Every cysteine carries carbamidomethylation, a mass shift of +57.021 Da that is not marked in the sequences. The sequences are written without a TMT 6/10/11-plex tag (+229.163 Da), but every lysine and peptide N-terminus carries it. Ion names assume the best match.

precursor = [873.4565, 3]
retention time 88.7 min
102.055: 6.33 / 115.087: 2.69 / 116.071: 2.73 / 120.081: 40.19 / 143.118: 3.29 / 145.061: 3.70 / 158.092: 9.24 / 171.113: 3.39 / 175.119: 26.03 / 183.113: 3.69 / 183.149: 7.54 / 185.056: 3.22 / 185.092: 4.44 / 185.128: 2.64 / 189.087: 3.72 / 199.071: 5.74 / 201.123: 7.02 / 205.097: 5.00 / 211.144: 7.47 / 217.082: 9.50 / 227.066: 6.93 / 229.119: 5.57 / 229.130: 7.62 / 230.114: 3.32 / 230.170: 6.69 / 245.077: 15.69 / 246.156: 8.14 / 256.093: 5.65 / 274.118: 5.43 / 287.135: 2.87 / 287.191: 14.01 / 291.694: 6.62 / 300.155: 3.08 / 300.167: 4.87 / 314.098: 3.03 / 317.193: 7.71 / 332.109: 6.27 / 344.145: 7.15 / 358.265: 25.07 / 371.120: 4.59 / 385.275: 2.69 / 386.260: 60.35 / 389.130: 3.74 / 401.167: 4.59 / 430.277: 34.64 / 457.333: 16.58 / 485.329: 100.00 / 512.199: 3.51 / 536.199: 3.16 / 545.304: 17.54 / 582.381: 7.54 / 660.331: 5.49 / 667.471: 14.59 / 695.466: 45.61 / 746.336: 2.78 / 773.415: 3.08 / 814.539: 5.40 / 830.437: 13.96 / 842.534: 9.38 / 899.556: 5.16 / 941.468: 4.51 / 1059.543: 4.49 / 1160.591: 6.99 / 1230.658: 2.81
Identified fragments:
485.329  b3
386.260  b2
695.466  b5
120.081  immonium F
430.277  y4
175.119  y1
358.265  a2
545.304  y5
457.333  a3
245.077  internal ED
667.471  a5
287.191  b1
830.437  y8
217.082  internal SE
842.534  b6
158.092  y1-NH3
246.156  y2
317.193  y3
229.130  y2-NH3
183.149  internal PL-CO
582.381  b4
211.144  internal PL
344.145  internal DEV
201.123  internal VT
1160.591  y11
227.066  internal ED-H2O
230.170  tag ion
102.055  immonium E
332.109  internal SED
199.071  internal SE-H2O
229.119  internal EV
660.331  y6
814.539  a6
899.556  b7
205.097  internal FG
300.167  y3-NH3
401.167  internal GLDD
941.468  y9-NH3
1059.543  y10
389.130  internal GSED
189.087  internal SE-CO
145.061  internal GS
183.113  internal VT-H2O
171.113  internal GL
230.114  internal TQ
143.118  internal GL-CO
773.415  y7
300.155  internal DLA
314.098  internal SED-H2O
287.135  internal TQG
1230.658  b10
185.128  internal LA
Suggested sequence: GVVPLFGSEDEVTTQGLDDLAAR [99%]
Chemical formula: C111[13C]4H185N28[15N]O40; Precursor error: +1.5 ppm; Share of listed intensity explained: 93%; Cleavages seen: 18 of 22; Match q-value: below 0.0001; Neutral mass: 2617.348 Da

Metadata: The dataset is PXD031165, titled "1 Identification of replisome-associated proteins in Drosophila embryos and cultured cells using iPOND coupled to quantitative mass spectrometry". Source organism: Drosophila melanogaster. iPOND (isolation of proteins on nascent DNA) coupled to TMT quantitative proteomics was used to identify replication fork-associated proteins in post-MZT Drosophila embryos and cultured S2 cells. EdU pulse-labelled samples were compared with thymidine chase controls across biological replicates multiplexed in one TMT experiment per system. Sample details: material: whole embryos; time: 3-5 h after egg laying (post-MZT); extract: iPOND streptavidin pull-down of EdU-labelled nascent chromatin; multiplexed conditions: EdU pulse and thymidine chase replicates. Digestion of the proteins employed trypsin. The spectra were recorded with HCD fragmentation.